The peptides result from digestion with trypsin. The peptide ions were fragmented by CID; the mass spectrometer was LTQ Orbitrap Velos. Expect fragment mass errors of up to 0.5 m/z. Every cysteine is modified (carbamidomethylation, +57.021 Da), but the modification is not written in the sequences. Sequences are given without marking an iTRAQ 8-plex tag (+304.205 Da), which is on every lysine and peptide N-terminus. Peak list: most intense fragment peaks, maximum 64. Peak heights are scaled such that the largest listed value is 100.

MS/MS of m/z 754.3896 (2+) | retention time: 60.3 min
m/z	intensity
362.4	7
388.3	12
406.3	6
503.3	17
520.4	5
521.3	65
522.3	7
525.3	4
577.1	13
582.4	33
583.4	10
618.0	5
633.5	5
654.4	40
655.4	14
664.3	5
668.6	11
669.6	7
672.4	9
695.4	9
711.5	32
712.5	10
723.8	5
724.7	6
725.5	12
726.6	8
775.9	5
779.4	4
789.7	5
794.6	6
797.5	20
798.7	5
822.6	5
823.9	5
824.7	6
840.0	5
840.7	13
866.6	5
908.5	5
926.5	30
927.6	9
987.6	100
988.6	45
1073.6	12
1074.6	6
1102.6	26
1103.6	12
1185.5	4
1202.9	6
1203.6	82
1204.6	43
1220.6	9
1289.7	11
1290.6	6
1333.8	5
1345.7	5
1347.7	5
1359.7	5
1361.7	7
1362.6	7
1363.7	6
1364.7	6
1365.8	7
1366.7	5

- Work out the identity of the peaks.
  582.4 y4
711.5 y5 +E
840.7 y6 +E
987.6 y7 +F
1102.6 y8 +D
406.3 b1 +T
521.3 b2 +D
668.6 b3 +F
797.5 b4 +E
926.5 b5 +E
1073.6 b6 +F
1220.6 b7 +F
1333.8 b8 +L
822.6 y6-H2O
503.3 b2-H2O
779.4 b4-H2O
908.5 b5-H2O
522.3 b2 isotope
583.4 y4 isotope
712.5 y5 isotope
798.7 b4 isotope
927.6 b5 isotope
988.6 y7 isotope
1074.6 b6 isotope
1103.6 y8 isotope

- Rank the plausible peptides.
  TDFEEFFLR
Estimated confidence: 99%

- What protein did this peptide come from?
  RCG37273, isoform CRA_a (Uqcc1, M0RAB6, Rattus norvegicus), residues 128 to 136 (not unique: other genes encoding it, 1).

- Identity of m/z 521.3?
  m/z 521.3, ion b2, the first 2 residues (TD), charge 1+.

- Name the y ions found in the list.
  y4, y5, y6, y7 and y8.

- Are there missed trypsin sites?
  No missed cleavages.